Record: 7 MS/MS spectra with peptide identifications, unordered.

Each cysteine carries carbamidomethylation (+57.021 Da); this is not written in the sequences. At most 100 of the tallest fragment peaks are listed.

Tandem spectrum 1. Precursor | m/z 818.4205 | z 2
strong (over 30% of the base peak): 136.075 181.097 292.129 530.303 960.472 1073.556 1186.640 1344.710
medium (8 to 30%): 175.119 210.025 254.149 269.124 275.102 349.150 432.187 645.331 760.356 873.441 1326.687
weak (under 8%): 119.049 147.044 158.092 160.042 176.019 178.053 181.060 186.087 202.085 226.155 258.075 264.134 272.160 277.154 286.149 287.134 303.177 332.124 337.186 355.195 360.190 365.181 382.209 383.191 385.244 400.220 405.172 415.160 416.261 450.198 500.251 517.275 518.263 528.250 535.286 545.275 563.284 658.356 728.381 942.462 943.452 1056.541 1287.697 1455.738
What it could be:
#1 YQGTILSIDDNLQR - confident
Error: +0.0 ppm
Intensity explained: 84%
Cleavages seen: 12 of 13
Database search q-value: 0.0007
Observed mass: 1634.826 Da
Order not fixed by the main ion series: Y1-Q2
Annotated peaks:
mz,ion
175.12,y1
303.18,y2
416.26,y3
530.30,y4
645.33,y5
760.36,y6
873.44,y7
960.47,y8
1073.56,y9
1186.64,y10
1287.70,y11
1344.71,y12
292.13,b2
349.15,b3
450.20,b4
563.28,b5
158.09,y1-NH3
286.15,y2-NH3
942.46,y8-H2O
943.45,y8-NH3
1326.69,y12-H2O
1455.74,y13-NH3
728.38,y13-NH3^2+
275.10,b2-NH3
332.12,b3-NH3
432.19,b4-H2O
545.28,b5-H2O
658.36,b6-H2O
264.13,a2
535.29,a5
186.09,QG internal
254.15,GTI-H2O internal
269.12,QGT-H2O internal
272.16,GTI internal
287.13,QGT internal
385.24,GTIL internal
400.22,QGTI internal
136.08,imm. Y

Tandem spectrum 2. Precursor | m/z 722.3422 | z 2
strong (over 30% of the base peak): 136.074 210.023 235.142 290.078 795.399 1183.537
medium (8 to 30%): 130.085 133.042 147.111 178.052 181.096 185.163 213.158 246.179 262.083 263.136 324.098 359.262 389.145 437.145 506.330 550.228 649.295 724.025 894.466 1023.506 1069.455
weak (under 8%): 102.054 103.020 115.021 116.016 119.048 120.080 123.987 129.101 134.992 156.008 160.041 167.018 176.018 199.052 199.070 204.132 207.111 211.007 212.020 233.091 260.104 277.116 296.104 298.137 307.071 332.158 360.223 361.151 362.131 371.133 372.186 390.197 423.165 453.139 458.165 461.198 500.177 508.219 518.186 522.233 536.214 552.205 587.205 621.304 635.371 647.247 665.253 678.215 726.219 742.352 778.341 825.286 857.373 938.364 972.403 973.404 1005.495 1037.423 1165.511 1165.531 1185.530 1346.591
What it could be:
#1 VYKPCFVCQDK - fairly confident
Error: +0.8 ppm
Intensity explained: 42%
Cleavages seen: 5 of 10
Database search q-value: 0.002
Observed mass: 1442.670 Da
Order not fixed by the main ion series: V1-Y2, K3-F6, Q9-D10
Annotated peaks:
mz,ion
147.11,y1
390.20,y3
550.23,y4
649.30,y5
263.14,b2
795.40,b6
894.47,b7
129.10,y1-H2O
130.09,y1-NH3
372.19,y3-H2O
778.34,y6-H2O
1165.51,b9-NH3
235.14,a2
120.08,imm. F
133.04,imm. C(cam)
136.07,imm. Y

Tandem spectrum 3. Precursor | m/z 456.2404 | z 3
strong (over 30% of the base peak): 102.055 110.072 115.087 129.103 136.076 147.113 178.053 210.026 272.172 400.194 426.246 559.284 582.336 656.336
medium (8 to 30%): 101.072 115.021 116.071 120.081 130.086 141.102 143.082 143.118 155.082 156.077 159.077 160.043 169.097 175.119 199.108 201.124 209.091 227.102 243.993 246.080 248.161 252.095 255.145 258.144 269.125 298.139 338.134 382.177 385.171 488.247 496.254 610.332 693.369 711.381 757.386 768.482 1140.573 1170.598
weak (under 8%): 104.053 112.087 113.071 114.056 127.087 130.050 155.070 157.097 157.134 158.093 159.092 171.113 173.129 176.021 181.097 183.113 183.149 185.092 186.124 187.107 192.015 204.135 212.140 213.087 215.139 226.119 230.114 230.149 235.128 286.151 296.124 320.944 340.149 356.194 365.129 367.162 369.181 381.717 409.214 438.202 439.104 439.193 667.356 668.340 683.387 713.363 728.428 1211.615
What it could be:
#1 ERNPLTPASEPR - confident
Error: -0.5 ppm
Intensity explained: 35%
Cleavages seen: 8 of 11
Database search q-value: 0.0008
Observed mass: 1365.699 Da
Order not fixed by the main ion series: E1-R2, P4-L5, S9-E10
Annotated peaks:
mz,ion
175.12,y1
272.17,y2
488.25,y4
559.28,y5
656.34,y6
757.39,y7
286.15,b2
400.19,b3
610.33,b5
711.38,b6
356.19,b6^2+
158.09,y1-NH3
255.15,y2-NH3
269.13,b2-NH3
693.37,b6-H2O
102.06,a1
582.34,a5
683.39,a6
385.17,PASE internal
112.09,imm. R-NH3

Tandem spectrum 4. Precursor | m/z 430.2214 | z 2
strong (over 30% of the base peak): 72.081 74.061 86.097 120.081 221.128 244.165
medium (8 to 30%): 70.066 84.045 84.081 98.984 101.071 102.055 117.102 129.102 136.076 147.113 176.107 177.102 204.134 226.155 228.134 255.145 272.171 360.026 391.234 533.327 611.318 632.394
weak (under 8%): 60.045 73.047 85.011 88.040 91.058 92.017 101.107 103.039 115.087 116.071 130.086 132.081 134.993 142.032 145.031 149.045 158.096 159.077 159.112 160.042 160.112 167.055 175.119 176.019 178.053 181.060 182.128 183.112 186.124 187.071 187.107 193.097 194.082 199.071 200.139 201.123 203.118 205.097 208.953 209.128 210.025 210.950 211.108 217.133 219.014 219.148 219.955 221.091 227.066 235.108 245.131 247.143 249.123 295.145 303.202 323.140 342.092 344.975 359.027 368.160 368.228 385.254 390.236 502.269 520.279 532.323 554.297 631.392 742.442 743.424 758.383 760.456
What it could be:
#1 TFGYFPK - confident
Error: +0.8 ppm
Intensity explained: 52%
Cleavages seen: 6 of 6
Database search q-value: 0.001
Observed mass: 858.428 Da
Order not fixed by the main ion series: none
Annotated peaks:
mz,ion
147.11,y1
244.17,y2
391.23,y3
554.30,y4
611.32,y5
758.38,y6
249.12,b2
129.10,y1-H2O
130.09,y1-NH3
226.16,y2-H2O
74.06,a1
221.13,a2
177.10,FG-CO internal
193.10,GY-CO internal
205.10,FG internal
221.09,GY internal
368.16,FGY internal
70.07,imm. P
84.08,imm. K-NH3
101.11,imm. K
120.08,imm. F
136.08,imm. Y

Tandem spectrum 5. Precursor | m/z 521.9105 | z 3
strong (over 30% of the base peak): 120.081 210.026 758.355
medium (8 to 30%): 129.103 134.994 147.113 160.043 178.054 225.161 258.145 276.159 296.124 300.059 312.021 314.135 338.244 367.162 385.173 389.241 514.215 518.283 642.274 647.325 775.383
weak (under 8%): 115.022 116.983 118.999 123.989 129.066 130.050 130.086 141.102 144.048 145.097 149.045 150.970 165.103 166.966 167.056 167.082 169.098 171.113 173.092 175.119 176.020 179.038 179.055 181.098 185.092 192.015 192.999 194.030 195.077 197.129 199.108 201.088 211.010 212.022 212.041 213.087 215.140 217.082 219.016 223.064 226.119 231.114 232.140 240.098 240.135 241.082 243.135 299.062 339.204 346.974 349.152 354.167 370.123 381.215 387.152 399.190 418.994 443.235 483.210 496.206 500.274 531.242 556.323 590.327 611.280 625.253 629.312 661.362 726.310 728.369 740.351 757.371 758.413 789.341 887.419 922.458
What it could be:
#1 DPTAEQFQEELEK - confident
Error: -0.2 ppm
Intensity explained: 55%
Cleavages seen: 11 of 12
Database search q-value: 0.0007
Observed mass: 1562.710 Da
Order not fixed by the main ion series: D1-P2
Annotated peaks:
mz,ion
147.11,y1
276.16,y2
389.24,y3
518.28,y4
647.33,y5
775.38,y6
922.46,y7
213.09,b2
314.14,b3
385.17,b4
514.22,b5
642.27,b6
789.34,b7
129.10,y1-H2O
130.09,y1-NH3
258.15,y2-H2O
500.27,y4-H2O
629.31,y5-H2O
757.37,y6-H2O
758.36,y6-NH3
195.08,b2-H2O
296.12,b3-H2O
367.16,b4-H2O
496.21,b5-H2O
625.25,b6-NH3
185.09,a2
145.10,TA-CO internal
171.11,PT-CO internal
173.09,TA internal
181.10,PT-H2O internal
199.11,PT internal
201.09,AE internal
215.14,EL-CO internal
243.14,EL internal
387.15,QEE internal
399.19,PTAE internal
120.08,imm. F

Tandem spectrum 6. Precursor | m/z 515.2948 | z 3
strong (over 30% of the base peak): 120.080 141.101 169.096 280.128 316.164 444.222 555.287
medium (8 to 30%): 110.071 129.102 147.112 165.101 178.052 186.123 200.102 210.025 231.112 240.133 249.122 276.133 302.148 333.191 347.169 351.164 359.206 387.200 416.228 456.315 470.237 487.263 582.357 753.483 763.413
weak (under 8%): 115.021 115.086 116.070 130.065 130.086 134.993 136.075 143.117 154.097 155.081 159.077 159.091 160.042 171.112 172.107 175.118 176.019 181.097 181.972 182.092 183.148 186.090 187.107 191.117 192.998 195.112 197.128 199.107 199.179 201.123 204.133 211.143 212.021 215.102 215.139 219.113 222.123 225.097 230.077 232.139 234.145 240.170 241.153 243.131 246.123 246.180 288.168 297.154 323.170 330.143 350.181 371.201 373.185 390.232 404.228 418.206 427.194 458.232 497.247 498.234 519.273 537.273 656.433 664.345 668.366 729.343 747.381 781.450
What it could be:
#1 GKLSMFVLLPSHSK - confident
Error: +2.2 ppm
Intensity explained: 34%
Cleavages seen: 9 of 13
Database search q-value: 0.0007
Observed mass: 1542.863 Da
Order not fixed by the main ion series: G1-K2, L3-F6
Annotated peaks:
mz,ion
147.11,y1
234.15,y2
371.20,y3
458.23,y4
555.29,y5
668.37,y6
781.45,y7
186.12,b2
664.35,b6
763.41,b7
129.10,y1-H2O
130.09,y1-NH3
537.27,y5-H2O
169.10,b2-NH3
141.10,b3-H2O^2+
110.07,imm. H
120.08,imm. F

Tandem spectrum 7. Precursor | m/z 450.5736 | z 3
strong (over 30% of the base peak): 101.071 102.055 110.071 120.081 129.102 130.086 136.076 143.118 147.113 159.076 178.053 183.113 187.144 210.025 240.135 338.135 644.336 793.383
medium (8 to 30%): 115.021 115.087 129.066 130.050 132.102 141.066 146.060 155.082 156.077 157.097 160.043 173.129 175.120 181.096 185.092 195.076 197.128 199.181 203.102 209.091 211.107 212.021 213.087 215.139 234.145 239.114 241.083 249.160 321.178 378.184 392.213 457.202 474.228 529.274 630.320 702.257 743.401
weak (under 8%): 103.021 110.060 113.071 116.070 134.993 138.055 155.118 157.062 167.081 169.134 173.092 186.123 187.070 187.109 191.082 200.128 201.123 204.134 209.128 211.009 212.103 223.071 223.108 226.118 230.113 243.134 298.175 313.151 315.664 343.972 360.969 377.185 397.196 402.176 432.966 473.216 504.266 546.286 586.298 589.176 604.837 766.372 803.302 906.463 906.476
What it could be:
#1 GATTLIYTHASSK - confident
Error: +0.2 ppm
Intensity explained: 35%
Cleavages seen: 10 of 12
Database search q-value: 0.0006
Observed mass: 1348.699 Da
Order not fixed by the main ion series: G1-A2, T4-L5
Annotated peaks:
mz,ion
147.11,y1
234.15,y2
321.18,y3
392.21,y4
529.27,y5
630.32,y6
315.66,y6^2+
793.38,y7
397.20,y7^2+
906.46,y8
129.07,b2
230.11,b3
129.10,y1-H2O
130.09,y1-NH3
212.10,b3-H2O
313.15,b4-H2O
101.07,a2
402.18,YTH internal
473.22,YTHA internal
110.07,imm. H
136.08,imm. Y

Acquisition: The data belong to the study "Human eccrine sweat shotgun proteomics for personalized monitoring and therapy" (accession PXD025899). The specimen is from Homo sapiens. Protease used: trypsin. Instrument: Q Exactive Plus. Fragment peaks have been charge-reduced to 1+ wherever their charge could be determined.